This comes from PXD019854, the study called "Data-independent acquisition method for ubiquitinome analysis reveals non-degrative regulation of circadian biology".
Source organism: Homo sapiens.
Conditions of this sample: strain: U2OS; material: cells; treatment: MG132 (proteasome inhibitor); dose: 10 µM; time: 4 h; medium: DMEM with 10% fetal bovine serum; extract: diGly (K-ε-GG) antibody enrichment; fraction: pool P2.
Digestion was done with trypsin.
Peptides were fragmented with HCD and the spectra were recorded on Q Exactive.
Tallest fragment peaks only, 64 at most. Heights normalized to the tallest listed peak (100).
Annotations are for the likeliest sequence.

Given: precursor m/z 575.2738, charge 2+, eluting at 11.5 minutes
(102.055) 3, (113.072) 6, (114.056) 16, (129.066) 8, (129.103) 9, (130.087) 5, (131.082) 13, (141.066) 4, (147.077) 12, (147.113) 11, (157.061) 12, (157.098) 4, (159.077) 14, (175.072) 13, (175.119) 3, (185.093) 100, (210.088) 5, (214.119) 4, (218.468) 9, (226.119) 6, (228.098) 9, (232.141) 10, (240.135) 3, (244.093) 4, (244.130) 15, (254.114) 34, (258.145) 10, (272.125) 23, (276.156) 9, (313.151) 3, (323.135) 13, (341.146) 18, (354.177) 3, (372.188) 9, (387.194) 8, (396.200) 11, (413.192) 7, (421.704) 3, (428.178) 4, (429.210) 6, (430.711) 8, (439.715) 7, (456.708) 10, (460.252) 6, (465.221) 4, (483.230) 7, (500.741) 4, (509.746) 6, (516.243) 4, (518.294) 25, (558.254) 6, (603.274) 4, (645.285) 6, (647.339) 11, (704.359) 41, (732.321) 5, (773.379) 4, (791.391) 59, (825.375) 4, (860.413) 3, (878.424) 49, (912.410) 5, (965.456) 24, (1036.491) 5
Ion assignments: y1 = 147.113, y2 = 276.156, y3 = 518.294, y4 = 647.339, y5 = 704.359, y6 = 791.391, y6^2+ = 396.200, y7 = 878.424, y7^2+ = 439.715, y8 = 965.456, y8^2+ = 483.230, y9 = 1036.491, b1 = 114.056, b2 = 185.093, b3 = 272.125, y1-18 = 129.103, y1-17 = 130.087, y2-18 = 258.145, y6-18 = 773.379, y6-18^2+ = 387.194, y7-18 = 860.413, y7-18^2+ = 430.711, y9-18^2+ = 509.746, b3-18 = 254.114, b4-18 = 341.146, b5-18 = 428.178, a2 = 157.098, a3 = 244.130, internal AS-28 = 131.082, internal AS-18 = 141.066, internal SS-28 = 147.077, internal SS-18 = 157.061, internal AS = 159.077, internal SS = 175.072, internal EK(+114.04)-18 = 354.177, internal EK(+114.04) = 372.188, internal GEK(+114.04) = 429.210, internal SGEK(+114.04) = 516.243, internal GEK(+114.04)E = 558.254, Imm-E = 102.055
Ranked matches:
1) (+42.01)-AASSSGEK(+114.04)EK (prob. 99%)
Chemical formula: C45H76N14O21; Precursor mass error: +1.8 ppm; Bonds covered: 9 of 9; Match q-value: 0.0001; Source protein: Mediator of RNA polymerase II transcription subunit 4 (MED4, Q9NPJ6); Protein positions: 2-11; Taxon: Homo sapiens